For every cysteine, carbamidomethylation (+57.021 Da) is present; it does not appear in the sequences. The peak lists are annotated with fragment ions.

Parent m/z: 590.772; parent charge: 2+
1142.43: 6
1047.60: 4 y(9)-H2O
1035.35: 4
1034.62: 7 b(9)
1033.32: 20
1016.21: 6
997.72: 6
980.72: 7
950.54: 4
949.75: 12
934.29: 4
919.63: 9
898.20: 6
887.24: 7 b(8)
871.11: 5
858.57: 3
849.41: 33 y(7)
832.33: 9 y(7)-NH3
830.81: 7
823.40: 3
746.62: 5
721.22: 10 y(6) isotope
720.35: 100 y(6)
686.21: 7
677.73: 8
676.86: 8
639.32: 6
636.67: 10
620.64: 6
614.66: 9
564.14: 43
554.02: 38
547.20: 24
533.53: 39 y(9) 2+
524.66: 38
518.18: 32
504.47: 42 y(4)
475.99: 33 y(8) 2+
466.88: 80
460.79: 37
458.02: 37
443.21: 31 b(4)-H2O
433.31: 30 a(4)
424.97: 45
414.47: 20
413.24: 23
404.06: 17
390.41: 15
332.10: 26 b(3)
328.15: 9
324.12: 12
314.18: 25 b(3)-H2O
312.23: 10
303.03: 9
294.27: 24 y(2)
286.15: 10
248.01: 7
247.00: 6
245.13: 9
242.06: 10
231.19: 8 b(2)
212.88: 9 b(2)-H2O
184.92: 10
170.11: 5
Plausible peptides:
#1 DN[Deamidated]TEESPIFK - 98%
Mods: deamidation on N2
Calculated monoisotopic mass: 1179.5295 Da
Share of listed intensity explained: 38%
Bond coverage: 7 of 9
Observed mass: 1179.529 Da

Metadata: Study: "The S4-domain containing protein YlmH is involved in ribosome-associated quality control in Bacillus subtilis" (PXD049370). The sample analysed here came from Bacillus subtilis subsp. subtilis str. 168. Sample conditions: strain: 168; material: cells; medium: LB; extract: anti-FLAG affinity pull-down, in-gel tryptic digest. The digesting enzyme was trypsin. Recorded on Q Exactive Plus. Fragment tolerance: 0.5 m/z.